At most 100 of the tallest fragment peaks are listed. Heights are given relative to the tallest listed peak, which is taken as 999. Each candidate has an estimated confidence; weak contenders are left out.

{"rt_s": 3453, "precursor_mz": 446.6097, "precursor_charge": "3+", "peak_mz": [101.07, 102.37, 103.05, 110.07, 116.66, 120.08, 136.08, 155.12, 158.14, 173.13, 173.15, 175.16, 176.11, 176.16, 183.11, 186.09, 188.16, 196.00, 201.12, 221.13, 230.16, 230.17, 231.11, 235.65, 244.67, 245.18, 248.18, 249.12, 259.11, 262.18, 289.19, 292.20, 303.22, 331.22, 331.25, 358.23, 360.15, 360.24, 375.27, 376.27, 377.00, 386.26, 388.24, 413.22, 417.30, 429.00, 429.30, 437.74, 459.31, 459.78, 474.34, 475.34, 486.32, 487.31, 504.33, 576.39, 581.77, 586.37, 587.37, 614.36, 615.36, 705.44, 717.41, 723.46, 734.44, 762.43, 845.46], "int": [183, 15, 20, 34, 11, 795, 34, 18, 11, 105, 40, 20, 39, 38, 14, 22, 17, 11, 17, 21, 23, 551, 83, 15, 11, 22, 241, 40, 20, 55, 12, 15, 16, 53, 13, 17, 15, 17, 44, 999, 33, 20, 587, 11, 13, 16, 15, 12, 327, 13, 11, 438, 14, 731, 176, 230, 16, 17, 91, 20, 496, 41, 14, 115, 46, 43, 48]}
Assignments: 376.27 -> y1; 475.34 -> y2; 576.39 -> y3; 723.46 -> y4; 331.22 -> b1; 388.24 -> b2; 487.31 -> b3; 615.36 -> b4; 762.43 -> b5; 705.44 -> y4-H2O; 845.46 -> b6-H2O; 303.22 -> a1; 360.24 -> a2; 459.31 -> a3; 587.37 -> a4; 734.44 -> a5; 173.13 -> internal TV-CO; 183.11 -> internal TV-H2O; 201.12 -> internal TV; 221.13 -> internal FT-CO; 231.11 -> internal FT-H2O; 249.12 -> internal FT; 101.07 -> imm(Q); 120.08 -> imm(F); 230.17 -> cleaved tag
Candidates:
1. [+229.1629]-TGVQFTVK[+229.1629] | confident, 99%
PTMs: a TMT 6/10/11-plex tag on the N-terminus and a TMT 6/10/11-plex tag on K8
Theoretical neutral mass: 1336.8120 Da
Intensity explained: 83%
Backbone bonds with an ion: 7 of 7
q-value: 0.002
Precursor neutral mass: 1336.807 Da
Residues the ladder does not order: none

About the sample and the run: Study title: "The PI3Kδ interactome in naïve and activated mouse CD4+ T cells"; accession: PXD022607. Biological source: Mus musculus. Recorded for this sample: material: CD4+ T cell blasts; extract: streptavidin affinity purification; mixed: p110δ-AviTag vs control pull-down, unstimulated vs TCR-stimulated. Digestion of the proteins employed trypsin. Fragmentation: HCD; instrument: Q Exactive Plus.